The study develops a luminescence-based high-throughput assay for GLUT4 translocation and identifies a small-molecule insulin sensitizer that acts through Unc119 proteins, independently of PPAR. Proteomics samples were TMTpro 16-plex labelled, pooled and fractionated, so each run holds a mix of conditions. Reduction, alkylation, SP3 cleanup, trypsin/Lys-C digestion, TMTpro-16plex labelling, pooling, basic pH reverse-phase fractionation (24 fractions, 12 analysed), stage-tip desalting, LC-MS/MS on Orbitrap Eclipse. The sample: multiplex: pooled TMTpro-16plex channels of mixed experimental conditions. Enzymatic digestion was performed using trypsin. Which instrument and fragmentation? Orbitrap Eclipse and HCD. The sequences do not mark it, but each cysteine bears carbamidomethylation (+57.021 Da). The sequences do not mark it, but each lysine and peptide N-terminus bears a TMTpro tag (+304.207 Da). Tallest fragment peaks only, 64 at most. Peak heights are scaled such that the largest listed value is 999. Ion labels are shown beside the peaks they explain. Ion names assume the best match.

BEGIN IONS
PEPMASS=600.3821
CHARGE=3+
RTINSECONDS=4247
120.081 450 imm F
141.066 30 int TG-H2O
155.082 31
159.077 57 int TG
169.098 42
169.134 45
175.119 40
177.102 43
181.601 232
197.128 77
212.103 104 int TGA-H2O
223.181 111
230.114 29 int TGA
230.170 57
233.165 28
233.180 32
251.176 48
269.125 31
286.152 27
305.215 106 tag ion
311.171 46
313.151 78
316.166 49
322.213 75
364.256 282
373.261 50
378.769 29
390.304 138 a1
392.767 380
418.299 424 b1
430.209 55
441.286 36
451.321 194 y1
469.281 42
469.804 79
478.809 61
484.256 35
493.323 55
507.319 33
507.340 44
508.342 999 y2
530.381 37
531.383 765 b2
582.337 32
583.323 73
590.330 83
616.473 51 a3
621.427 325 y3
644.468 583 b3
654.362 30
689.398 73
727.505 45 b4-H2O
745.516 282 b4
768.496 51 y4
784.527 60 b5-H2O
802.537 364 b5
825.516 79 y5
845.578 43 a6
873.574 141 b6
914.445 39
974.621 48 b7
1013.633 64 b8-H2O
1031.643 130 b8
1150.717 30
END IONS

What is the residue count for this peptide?
Number of residues: 12.

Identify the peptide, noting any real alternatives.
ILLTGATGFLGK
Est. probability: 0.95